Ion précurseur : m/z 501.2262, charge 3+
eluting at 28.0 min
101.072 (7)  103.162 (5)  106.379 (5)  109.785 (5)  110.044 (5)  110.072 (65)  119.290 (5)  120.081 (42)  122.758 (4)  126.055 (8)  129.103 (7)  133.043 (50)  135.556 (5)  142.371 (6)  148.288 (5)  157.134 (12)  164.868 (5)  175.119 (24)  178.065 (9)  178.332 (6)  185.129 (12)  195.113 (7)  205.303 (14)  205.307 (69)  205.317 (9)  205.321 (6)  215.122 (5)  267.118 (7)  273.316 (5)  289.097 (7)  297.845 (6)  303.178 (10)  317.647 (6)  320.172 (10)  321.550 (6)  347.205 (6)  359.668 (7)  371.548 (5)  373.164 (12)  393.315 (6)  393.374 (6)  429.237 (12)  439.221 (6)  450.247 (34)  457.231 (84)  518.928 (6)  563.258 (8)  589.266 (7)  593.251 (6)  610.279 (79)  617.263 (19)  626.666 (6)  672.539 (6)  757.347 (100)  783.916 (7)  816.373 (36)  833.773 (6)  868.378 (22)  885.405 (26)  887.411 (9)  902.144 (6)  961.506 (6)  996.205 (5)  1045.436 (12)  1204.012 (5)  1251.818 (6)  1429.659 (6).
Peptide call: RYHC(+57.02)QFC(+57.02)FQR, 99%
PTMs: carbamidomethylation on C4 and carbamidomethylation on C7 | Elemental formula: C65H92N22O16S2 | Theoretical neutral mass: 1500.6503 Da | Share of listed intensity explained: 62% | Bond coverage: 8 of 9 | Protein: Zinc finger and BTB domain-containing protein 38 (ZBTB38, Q8NAP3) | Position in protein: 1093-1102 | Species: Homo sapiens | Precursor neutral mass: 1500.657 Da
Peak annotations: 101.072 imm. Q, 110.072 imm. H, 120.081 imm. F, 133.043 imm. C(cam), 175.119 y1, 289.097 int(C(+57.02)Q), 303.178 y2, 320.172 b2, 373.164 b5^2, 429.237 a3, 439.221 b3-H2O, 450.247 y3, 457.231 b3, 589.266 a4, 593.251 y4-NH3, 610.279 y4, 617.263 b4, 757.347 y5, 868.378 y6-NH3, 885.405 y6, 1045.436 y7

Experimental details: This sample is of Homo sapiens origin. Digested with trypsin. Fragmented using HCD.